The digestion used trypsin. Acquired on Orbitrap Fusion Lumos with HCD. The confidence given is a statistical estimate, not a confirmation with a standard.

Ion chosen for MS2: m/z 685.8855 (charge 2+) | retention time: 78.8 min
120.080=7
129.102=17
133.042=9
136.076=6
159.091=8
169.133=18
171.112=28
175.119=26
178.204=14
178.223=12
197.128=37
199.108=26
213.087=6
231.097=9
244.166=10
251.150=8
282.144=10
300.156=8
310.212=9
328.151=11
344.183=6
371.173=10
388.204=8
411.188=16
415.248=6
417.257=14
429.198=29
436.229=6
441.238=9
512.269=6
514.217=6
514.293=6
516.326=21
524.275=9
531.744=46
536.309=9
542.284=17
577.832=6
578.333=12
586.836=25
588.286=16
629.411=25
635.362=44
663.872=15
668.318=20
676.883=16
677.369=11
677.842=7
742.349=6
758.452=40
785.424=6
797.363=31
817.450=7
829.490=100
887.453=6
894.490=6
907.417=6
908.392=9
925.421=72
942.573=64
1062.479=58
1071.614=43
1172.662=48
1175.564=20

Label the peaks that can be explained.
175.119	y1 +R
417.257	y3 +NK
516.326	y4 +V
629.411	y5 +L
758.452	y6 +E
829.490	y7 +A
415.248	y7++
942.573	y8 +L
1071.614	y9 +E
536.309	y9++
1172.662	y10 +T
586.836	y10++
635.362	y11++ +P
199.108	b2 +TP
300.156	b3 +T
429.198	b4 +E
542.284	b5 +L
577.832	y10-H2O++
282.144	b3-H2O
411.188	b4-H2O
524.275	b5-H2O
171.112	a2
676.883	precursor-H2O++
677.369	precursor-NH3++
213.087	int TE-H2O
231.097	int TE
328.151	int PTE
344.183	int TEL
512.269	int PTELA

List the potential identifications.
- TPTELAELVNKR, 99%

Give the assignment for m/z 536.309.
The ion y9++ gives the peak at m/z 536.309; it corresponds to the last 9 residues (ELAELVNKR), charge 2+.